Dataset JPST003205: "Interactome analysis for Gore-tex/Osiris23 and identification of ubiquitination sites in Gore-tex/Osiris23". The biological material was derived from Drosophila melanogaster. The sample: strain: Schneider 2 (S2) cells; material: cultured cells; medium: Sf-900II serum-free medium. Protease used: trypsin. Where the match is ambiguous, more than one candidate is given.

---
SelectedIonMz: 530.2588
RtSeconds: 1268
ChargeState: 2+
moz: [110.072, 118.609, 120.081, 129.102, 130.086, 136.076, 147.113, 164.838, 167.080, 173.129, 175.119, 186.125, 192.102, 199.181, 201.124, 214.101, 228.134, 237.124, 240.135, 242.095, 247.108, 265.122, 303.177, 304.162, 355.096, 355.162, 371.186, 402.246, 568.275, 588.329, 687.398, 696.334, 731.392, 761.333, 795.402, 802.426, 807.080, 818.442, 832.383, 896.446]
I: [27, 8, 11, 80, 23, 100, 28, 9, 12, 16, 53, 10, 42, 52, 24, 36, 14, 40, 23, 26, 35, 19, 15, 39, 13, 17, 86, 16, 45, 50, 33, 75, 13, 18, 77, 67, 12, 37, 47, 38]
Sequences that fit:
1) YTVQYTER - 99%
Modifications: none
Monoisotopic mass: 1058.5033 Da
Precursor error: -0.2 ppm
Bonds covered: 6 of 7
Protein match: AT03632p (Dmel\CG6310, Q8T4C9)
Species: Drosophila melanogaster
Observed mass: 1058.503 Da
Stretches of unproven order: Y5-T6
Fragment ions: 136.08 immonium Y; 175.12 y(1); 237.12 a(2); 247.11 b(2)-H2O; 265.12 b(2); 304.16 y(2); 568.28 y(4); 696.33 y(5); 795.40 y(6); 896.45 y(7)